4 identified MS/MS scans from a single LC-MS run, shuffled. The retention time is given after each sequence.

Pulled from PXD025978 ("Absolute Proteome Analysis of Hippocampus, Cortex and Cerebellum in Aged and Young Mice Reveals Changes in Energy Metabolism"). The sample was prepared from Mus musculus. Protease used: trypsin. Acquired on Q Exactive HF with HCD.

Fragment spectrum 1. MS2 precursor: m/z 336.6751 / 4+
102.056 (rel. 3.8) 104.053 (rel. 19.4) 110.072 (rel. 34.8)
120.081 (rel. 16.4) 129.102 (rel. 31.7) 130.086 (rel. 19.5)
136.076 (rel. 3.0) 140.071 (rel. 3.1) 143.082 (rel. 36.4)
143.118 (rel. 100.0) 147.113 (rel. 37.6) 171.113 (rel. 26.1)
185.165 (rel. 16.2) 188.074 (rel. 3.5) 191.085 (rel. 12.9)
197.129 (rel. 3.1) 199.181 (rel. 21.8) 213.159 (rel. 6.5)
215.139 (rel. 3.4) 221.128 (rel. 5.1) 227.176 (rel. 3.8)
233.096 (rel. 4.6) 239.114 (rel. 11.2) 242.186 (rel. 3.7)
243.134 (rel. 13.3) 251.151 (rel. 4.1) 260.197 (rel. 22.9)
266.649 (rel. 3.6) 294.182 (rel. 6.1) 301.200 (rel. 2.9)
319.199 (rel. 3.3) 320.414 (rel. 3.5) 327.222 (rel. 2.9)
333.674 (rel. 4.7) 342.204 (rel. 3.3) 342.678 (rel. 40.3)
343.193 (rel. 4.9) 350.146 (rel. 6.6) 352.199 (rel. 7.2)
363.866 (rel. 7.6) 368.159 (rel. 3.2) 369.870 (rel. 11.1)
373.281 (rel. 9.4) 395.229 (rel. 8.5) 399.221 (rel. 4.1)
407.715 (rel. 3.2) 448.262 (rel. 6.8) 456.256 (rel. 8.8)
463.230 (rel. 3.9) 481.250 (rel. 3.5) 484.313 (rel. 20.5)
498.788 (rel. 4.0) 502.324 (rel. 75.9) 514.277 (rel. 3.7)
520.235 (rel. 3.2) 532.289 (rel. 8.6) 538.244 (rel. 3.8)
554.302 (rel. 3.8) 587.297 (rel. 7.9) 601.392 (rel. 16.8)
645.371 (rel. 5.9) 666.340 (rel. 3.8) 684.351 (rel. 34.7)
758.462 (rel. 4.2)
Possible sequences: {"SMETHIIHTFK": "secure, 99%"}
Fragment matches:
102.056 (rel. 3.8) [E immonium] 104.053 (rel. 19.4) [M immonium] 110.072 (rel. 34.8) [H immonium]
120.081 (rel. 16.4) [F immonium] 129.102 (rel. 31.7) [y1-H2O] 130.086 (rel. 19.5) [y1-NH3]
136.076 (rel. 3.0) [n/a] 140.071 (rel. 3.1) [n/a] 143.082 (rel. 36.4) [n/a]
143.118 (rel. 100.0) [n/a] 147.113 (rel. 37.6) [y1] 171.113 (rel. 26.1) [n/a]
185.165 (rel. 16.2) [n/a] 188.074 (rel. 3.5) [n/a] 191.085 (rel. 12.9) [a2]
197.129 (rel. 3.1) [n/a] 199.181 (rel. 21.8) [n/a] 213.159 (rel. 6.5) [n/a]
215.139 (rel. 3.4) [n/a] 221.128 (rel. 5.1) [n/a] 227.176 (rel. 3.8) [n/a]
233.096 (rel. 4.6) [n/a] 239.114 (rel. 11.2) [n/a] 242.186 (rel. 3.7) [n/a]
243.134 (rel. 13.3) [n/a] 251.151 (rel. 4.1) [n/a] 260.197 (rel. 22.9) [n/a]
266.649 (rel. 3.6) [y4(2+)] 294.182 (rel. 6.1) [y2] 301.200 (rel. 2.9) [n/a]
319.199 (rel. 3.3) [n/a] 320.414 (rel. 3.5) [n/a] 327.222 (rel. 2.9) [n/a]
333.674 (rel. 4.7) [n/a] 342.204 (rel. 3.3) [n/a] 342.678 (rel. 40.3) [n/a]
343.193 (rel. 4.9) [n/a] 350.146 (rel. 6.6) [int. ETH-H2O] 352.199 (rel. 7.2) [int. THI]
363.866 (rel. 7.6) [n/a] 368.159 (rel. 3.2) [int. ETH] 369.870 (rel. 11.1) [n/a]
373.281 (rel. 9.4) [n/a] 395.229 (rel. 8.5) [y3] 399.221 (rel. 4.1) [n/a]
407.715 (rel. 3.2) [n/a] 448.262 (rel. 6.8) [y7(2+)] 456.256 (rel. 8.8) [n/a]
463.230 (rel. 3.9) [n/a] 481.250 (rel. 3.5) [n/a] 484.313 (rel. 20.5) [n/a]
498.788 (rel. 4.0) [y8(2+)] 502.324 (rel. 75.9) [n/a] 514.277 (rel. 3.7) [y4-H2O]
520.235 (rel. 3.2) [n/a] 532.289 (rel. 8.6) [y4] 538.244 (rel. 3.8) [n/a]
554.302 (rel. 3.8) [y9-H2O(2+)] 587.297 (rel. 7.9) [n/a] 601.392 (rel. 16.8) [n/a]
645.371 (rel. 5.9) [y5] 666.340 (rel. 3.8) [n/a] 684.351 (rel. 34.7) [n/a]
758.462 (rel. 4.2) [y6]
Apparently also in the isolation window: VLIPMHTAK, charge 3, m/z 337.20; its peaks: 213.159: b2, 319.199: y3, 456.256: y4, 587.297: y5, 684.351: y6
RT (min): 44.5

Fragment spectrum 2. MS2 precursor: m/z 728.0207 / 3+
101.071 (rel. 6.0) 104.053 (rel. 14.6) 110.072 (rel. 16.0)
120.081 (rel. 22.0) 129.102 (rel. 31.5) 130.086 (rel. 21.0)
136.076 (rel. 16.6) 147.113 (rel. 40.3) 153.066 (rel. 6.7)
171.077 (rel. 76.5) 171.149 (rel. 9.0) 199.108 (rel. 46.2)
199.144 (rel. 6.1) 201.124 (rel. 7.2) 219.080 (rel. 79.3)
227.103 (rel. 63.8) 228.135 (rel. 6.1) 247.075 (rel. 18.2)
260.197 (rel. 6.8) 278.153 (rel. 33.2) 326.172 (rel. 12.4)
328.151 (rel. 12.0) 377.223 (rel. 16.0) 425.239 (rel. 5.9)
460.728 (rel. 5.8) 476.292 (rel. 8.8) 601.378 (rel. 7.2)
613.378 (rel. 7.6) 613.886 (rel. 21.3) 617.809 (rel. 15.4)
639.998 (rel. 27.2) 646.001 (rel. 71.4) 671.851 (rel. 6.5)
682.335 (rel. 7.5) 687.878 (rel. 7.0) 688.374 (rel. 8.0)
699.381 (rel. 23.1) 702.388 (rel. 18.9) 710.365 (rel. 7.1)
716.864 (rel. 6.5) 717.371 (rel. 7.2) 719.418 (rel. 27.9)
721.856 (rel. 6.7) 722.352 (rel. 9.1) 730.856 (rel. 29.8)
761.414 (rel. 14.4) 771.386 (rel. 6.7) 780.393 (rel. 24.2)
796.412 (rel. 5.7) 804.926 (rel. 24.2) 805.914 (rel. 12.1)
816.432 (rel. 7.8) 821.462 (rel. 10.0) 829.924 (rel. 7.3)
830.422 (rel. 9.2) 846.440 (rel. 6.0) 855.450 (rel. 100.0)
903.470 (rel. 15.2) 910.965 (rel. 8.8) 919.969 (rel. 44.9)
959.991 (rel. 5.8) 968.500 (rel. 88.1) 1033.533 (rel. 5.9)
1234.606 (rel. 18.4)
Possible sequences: {"DMPETSFTRTISNPEVVMK": "secure, 99%"}
Fragment matches:
101.071 (rel. 6.0) [n/a] 104.053 (rel. 14.6) [M immonium] 110.072 (rel. 16.0) [n/a]
120.081 (rel. 22.0) [F immonium] 129.102 (rel. 31.5) [y1-H2O] 130.086 (rel. 21.0) [y1-NH3]
136.076 (rel. 16.6) [n/a] 147.113 (rel. 40.3) [y1] 153.066 (rel. 6.7) [n/a]
171.077 (rel. 76.5) [n/a] 171.149 (rel. 9.0) [int. VV-CO] 199.108 (rel. 46.2) [int. PE-CO]
199.144 (rel. 6.1) [int. VV] 201.124 (rel. 7.2) [int. IS] 219.080 (rel. 79.3) [a2]
227.103 (rel. 63.8) [int. PE] 228.135 (rel. 6.1) [n/a] 247.075 (rel. 18.2) [b2]
260.197 (rel. 6.8) [n/a] 278.153 (rel. 33.2) [y2] 326.172 (rel. 12.4) [int. PEV]
328.151 (rel. 12.0) [int. PET] 377.223 (rel. 16.0) [y3] 425.239 (rel. 5.9) [int. PEVV]
460.728 (rel. 5.8) [n/a] 476.292 (rel. 8.8) [y4] 601.378 (rel. 7.2) [n/a]
613.378 (rel. 7.6) [n/a] 613.886 (rel. 21.3) [n/a] 617.809 (rel. 15.4) [n/a]
639.998 (rel. 27.2) [n/a] 646.001 (rel. 71.4) [y17(3+)] 671.851 (rel. 6.5) [n/a]
682.335 (rel. 7.5) [n/a] 687.878 (rel. 7.0) [y12(2+)] 688.374 (rel. 8.0) [y12(2+) isotope]
699.381 (rel. 23.1) [n/a] 702.388 (rel. 18.9) [y6] 710.365 (rel. 7.1) [n/a]
716.864 (rel. 6.5) [n/a] 717.371 (rel. 7.2) [n/a] 719.418 (rel. 27.9) [n/a]
721.856 (rel. 6.7) [n/a] 722.352 (rel. 9.1) [p-NH3(3+)] 730.856 (rel. 29.8) [n/a]
761.414 (rel. 14.4) [y13(2+)] 771.386 (rel. 6.7) [n/a] 780.393 (rel. 24.2) [n/a]
796.412 (rel. 5.7) [y14-NH3(2+)] 804.926 (rel. 24.2) [y14(2+)] 805.914 (rel. 12.1) [n/a]
816.432 (rel. 7.8) [y7] 821.462 (rel. 10.0) [n/a] 829.924 (rel. 7.3) [n/a]
830.422 (rel. 9.2) [n/a] 846.440 (rel. 6.0) [y15-H2O(2+)] 855.450 (rel. 100.0) [y15(2+)]
903.470 (rel. 15.2) [y8] 910.965 (rel. 8.8) [y16-H2O(2+)] 919.969 (rel. 44.9) [y16(2+)]
959.991 (rel. 5.8) [y17-NH3(2+)] 968.500 (rel. 88.1) [y17(2+)] 1033.533 (rel. 5.9) [n/a]
1234.606 (rel. 18.4) [n/a]
RT (min): 83.9

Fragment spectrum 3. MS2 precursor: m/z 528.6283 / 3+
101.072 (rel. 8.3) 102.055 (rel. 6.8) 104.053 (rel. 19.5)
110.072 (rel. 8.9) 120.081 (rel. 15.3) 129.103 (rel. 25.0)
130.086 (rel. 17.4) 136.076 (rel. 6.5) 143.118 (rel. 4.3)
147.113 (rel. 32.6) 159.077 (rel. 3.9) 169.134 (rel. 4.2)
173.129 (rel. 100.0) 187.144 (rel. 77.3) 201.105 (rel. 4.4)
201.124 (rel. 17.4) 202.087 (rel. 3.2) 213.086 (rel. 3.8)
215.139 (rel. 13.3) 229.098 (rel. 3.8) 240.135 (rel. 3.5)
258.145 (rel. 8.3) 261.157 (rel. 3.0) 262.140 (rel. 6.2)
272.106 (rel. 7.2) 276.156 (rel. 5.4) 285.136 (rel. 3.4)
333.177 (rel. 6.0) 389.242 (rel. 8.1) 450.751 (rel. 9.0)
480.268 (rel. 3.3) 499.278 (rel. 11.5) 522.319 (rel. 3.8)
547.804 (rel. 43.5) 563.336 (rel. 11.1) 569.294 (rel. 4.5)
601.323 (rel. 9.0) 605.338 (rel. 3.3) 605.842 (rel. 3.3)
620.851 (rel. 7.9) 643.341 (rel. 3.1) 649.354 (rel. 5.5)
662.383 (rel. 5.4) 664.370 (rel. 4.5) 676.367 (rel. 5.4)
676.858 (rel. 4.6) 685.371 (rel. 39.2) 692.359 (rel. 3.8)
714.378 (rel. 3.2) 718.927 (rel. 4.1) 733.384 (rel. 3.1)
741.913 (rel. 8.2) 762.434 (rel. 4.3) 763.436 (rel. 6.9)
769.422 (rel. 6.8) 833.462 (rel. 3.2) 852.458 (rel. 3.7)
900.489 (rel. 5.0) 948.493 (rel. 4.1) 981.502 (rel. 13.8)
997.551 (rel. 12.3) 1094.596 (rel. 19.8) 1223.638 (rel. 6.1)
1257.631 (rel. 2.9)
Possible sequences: {"TLEDGVRLVPDLEK": "secure, 99%"}
Fragment matches:
101.072 (rel. 8.3) [n/a] 102.055 (rel. 6.8) [E immonium] 104.053 (rel. 19.5) [n/a]
110.072 (rel. 8.9) [n/a] 120.081 (rel. 15.3) [n/a] 129.103 (rel. 25.0) [y1-H2O]
130.086 (rel. 17.4) [y1-NH3] 136.076 (rel. 6.5) [n/a] 143.118 (rel. 4.3) [n/a]
147.113 (rel. 32.6) [y1] 159.077 (rel. 3.9) [n/a] 169.134 (rel. 4.2) [n/a]
173.129 (rel. 100.0) [n/a] 187.144 (rel. 77.3) [a2] 201.105 (rel. 4.4) [n/a]
201.124 (rel. 17.4) [n/a] 202.087 (rel. 3.2) [n/a] 213.086 (rel. 3.8) [n/a]
215.139 (rel. 13.3) [b2] 229.098 (rel. 3.8) [n/a] 240.135 (rel. 3.5) [n/a]
258.145 (rel. 8.3) [y2-H2O] 261.157 (rel. 3.0) [n/a] 262.140 (rel. 6.2) [n/a]
272.106 (rel. 7.2) [n/a] 276.156 (rel. 5.4) [y2] 285.136 (rel. 3.4) [n/a]
333.177 (rel. 6.0) [n/a] 389.242 (rel. 8.1) [y3] 450.751 (rel. 9.0) [n/a]
480.268 (rel. 3.3) [n/a] 499.278 (rel. 11.5) [n/a] 522.319 (rel. 3.8) [n/a]
547.804 (rel. 43.5) [n/a] 563.336 (rel. 11.1) [y10(2+)] 569.294 (rel. 4.5) [n/a]
601.323 (rel. 9.0) [y5] 605.338 (rel. 3.3) [n/a] 605.842 (rel. 3.3) [n/a]
620.851 (rel. 7.9) [y11(2+)] 643.341 (rel. 3.1) [n/a] 649.354 (rel. 5.5) [n/a]
662.383 (rel. 5.4) [n/a] 664.370 (rel. 4.5) [n/a] 676.367 (rel. 5.4) [y12-H2O(2+)]
676.858 (rel. 4.6) [y12-NH3(2+)] 685.371 (rel. 39.2) [y12(2+)] 692.359 (rel. 3.8) [n/a]
714.378 (rel. 3.2) [n/a] 718.927 (rel. 4.1) [n/a] 733.384 (rel. 3.1) [n/a]
741.913 (rel. 8.2) [y13(2+)] 762.434 (rel. 4.3) [n/a] 763.436 (rel. 6.9) [n/a]
769.422 (rel. 6.8) [n/a] 833.462 (rel. 3.2) [n/a] 852.458 (rel. 3.7) [n/a]
900.489 (rel. 5.0) [n/a] 948.493 (rel. 4.1) [n/a] 981.502 (rel. 13.8) [n/a]
997.551 (rel. 12.3) [n/a] 1094.596 (rel. 19.8) [n/a] 1223.638 (rel. 6.1) [n/a]
1257.631 (rel. 2.9) [n/a]
Apparently also in the isolation window: SLGTMPPHVFAIADK, charge 3, m/z 528.61; its peaks: 201.124: b2, 262.140: y2, 333.177: y3, 664.370: y6, 763.436: y7, 900.489: y8, 997.551: y9, 1094.596: y10
RT (min): 77.1

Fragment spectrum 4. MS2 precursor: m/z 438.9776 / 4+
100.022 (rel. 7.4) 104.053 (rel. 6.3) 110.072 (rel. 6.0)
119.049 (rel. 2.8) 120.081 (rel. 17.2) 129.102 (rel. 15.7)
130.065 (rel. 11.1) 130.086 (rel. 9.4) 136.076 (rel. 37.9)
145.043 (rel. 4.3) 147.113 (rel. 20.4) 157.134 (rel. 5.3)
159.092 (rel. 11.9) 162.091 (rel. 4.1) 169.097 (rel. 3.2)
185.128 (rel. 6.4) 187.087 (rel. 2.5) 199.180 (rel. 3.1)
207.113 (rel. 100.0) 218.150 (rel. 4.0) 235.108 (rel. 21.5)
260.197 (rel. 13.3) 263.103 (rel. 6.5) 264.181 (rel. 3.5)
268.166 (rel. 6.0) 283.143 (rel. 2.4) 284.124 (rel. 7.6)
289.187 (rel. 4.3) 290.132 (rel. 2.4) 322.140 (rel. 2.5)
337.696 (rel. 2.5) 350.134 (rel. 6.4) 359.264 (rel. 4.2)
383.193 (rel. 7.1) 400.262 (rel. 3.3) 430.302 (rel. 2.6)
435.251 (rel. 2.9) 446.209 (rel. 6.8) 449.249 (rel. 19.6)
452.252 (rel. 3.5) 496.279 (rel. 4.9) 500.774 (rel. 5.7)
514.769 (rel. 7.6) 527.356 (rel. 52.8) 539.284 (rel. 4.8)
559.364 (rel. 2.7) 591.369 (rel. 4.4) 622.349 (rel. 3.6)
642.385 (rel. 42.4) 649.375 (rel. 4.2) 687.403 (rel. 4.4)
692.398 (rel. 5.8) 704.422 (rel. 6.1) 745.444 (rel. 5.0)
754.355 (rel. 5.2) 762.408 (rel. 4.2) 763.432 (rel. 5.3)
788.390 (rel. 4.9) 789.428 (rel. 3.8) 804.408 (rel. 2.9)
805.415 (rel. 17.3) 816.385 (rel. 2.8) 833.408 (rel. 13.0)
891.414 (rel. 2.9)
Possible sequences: {"RLNDRIEMWSYAAK": "secure, 99%"}
Fragment matches:
100.022 (rel. 7.4) [n/a] 104.053 (rel. 6.3) [M immonium] 110.072 (rel. 6.0) [n/a]
119.049 (rel. 2.8) [n/a] 120.081 (rel. 17.2) [n/a] 129.102 (rel. 15.7) [y1-H2O]
130.065 (rel. 11.1) [n/a] 130.086 (rel. 9.4) [y1-NH3] 136.076 (rel. 37.9) [Y immonium]
145.043 (rel. 4.3) [n/a] 147.113 (rel. 20.4) [y1] 157.134 (rel. 5.3) [n/a]
159.092 (rel. 11.9) [W immonium] 162.091 (rel. 4.1) [n/a] 169.097 (rel. 3.2) [n/a]
185.128 (rel. 6.4) [n/a] 187.087 (rel. 2.5) [n/a] 199.180 (rel. 3.1) [n/a]
207.113 (rel. 100.0) [n/a] 218.150 (rel. 4.0) [y2] 235.108 (rel. 21.5) [n/a]
260.197 (rel. 13.3) [n/a] 263.103 (rel. 6.5) [n/a] 264.181 (rel. 3.5) [n/a]
268.166 (rel. 6.0) [n/a] 283.143 (rel. 2.4) [n/a] 284.124 (rel. 7.6) [n/a]
289.187 (rel. 4.3) [y3] 290.132 (rel. 2.4) [n/a] 322.140 (rel. 2.5) [int. SYA]
337.696 (rel. 2.5) [n/a] 350.134 (rel. 6.4) [n/a] 359.264 (rel. 4.2) [n/a]
383.193 (rel. 7.1) [n/a] 400.262 (rel. 3.3) [n/a] 430.302 (rel. 2.6) [n/a]
435.251 (rel. 2.9) [n/a] 446.209 (rel. 6.8) [n/a] 449.249 (rel. 19.6) [b7(2+)]
452.252 (rel. 3.5) [y4] 496.279 (rel. 4.9) [n/a] 500.774 (rel. 5.7) [n/a]
514.769 (rel. 7.6) [b8(2+)] 527.356 (rel. 52.8) [n/a] 539.284 (rel. 4.8) [y5]
559.364 (rel. 2.7) [n/a] 591.369 (rel. 4.4) [n/a] 622.349 (rel. 3.6) [n/a]
642.385 (rel. 42.4) [n/a] 649.375 (rel. 4.2) [n/a] 687.403 (rel. 4.4) [n/a]
692.398 (rel. 5.8) [n/a] 704.422 (rel. 6.1) [n/a] 745.444 (rel. 5.0) [n/a]
754.355 (rel. 5.2) [n/a] 762.408 (rel. 4.2) [n/a] 763.432 (rel. 5.3) [n/a]
788.390 (rel. 4.9) [n/a] 789.428 (rel. 3.8) [n/a] 804.408 (rel. 2.9) [n/a]
805.415 (rel. 17.3) [n/a] 816.385 (rel. 2.8) [n/a] 833.408 (rel. 13.0) [n/a]
891.414 (rel. 2.9) [n/a]
RT (min): 60.3